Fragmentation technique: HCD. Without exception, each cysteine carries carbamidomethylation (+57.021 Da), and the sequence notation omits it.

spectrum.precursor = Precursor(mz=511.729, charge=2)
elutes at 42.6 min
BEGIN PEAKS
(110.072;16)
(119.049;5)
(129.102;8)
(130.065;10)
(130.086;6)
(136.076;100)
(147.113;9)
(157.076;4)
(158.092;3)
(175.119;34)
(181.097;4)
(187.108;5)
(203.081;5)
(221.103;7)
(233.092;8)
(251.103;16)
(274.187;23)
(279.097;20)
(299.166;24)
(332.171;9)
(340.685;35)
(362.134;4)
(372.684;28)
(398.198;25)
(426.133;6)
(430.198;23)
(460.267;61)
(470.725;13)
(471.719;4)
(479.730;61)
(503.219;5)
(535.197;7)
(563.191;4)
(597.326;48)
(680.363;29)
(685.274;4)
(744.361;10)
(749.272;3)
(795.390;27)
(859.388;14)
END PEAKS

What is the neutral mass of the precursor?
That works out to 1021.443 Da: (m/z − 1.00728) × 2.

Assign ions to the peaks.
175.119 = y1, 274.187 = y2, 460.267 = y3, 597.326 = y4, 299.166 = y4^2, 744.361 = y5, 372.684 = y5^2, 859.388 = y6, 430.198 = y6^2, 279.097 = b2, 426.133 = b3, 563.191 = b4, 749.272 = b5, 158.092 = y1-NH3, 680.363 = y5-CH4SO, 340.685 = y5-CH4SO^2, 795.390 = y6-CH4SO, 398.198 = y6-CH4SO^2, 362.134 = b3-CH4SO, 685.274 = b5-CH4SO, 251.103 = a2, 535.197 = a4, 479.730 = p-CH4SO^2, 503.219 = p-NH3^2, 110.072 = H immonium, 136.076 = Y immonium

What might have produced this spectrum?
{"YDM(+15.99)HWVR": "very strong, 99%"}

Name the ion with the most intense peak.
The ion at m/z 136.076 is Y immonium, corresponding to the immonium ion of tyrosine.

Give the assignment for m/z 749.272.
What appears at m/z 749.272 is b5, namely the first 5 residues (YDMHW), charge 1+.